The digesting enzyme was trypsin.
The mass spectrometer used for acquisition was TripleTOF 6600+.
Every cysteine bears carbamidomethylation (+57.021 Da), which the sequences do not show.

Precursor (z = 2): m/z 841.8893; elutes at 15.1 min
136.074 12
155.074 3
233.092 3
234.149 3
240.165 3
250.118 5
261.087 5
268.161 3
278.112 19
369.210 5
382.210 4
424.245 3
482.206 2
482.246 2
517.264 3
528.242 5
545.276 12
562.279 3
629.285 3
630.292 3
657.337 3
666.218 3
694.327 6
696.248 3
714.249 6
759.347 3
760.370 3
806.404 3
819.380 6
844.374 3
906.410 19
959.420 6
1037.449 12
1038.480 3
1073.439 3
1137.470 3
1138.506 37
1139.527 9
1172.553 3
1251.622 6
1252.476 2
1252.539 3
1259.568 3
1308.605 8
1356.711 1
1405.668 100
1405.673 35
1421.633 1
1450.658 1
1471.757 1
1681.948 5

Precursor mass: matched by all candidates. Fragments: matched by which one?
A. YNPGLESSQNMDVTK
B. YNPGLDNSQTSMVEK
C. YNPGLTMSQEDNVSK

YNPGLTMSQEDNVSK, choice C.

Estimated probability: 0.99
Annotation: 234.149 y2 | 562.279 y5 | 819.380 y7 | 906.410 y8 | 1037.449 y9 | 1138.506 y10 | 1308.605 y12 | 1405.668 y13 | 760.370 y14 2+ | 278.112 b2 | 545.276 b5 | 694.327 y13-H2O 2+ | 261.087 b2-NH3 | 528.242 b5-NH3 | 629.285 b6-NH3 | 759.347 b7-H2O | 250.118 a2 | 369.210 internal-PGLT | 382.210 internal-NPGL | 136.074 immonium Y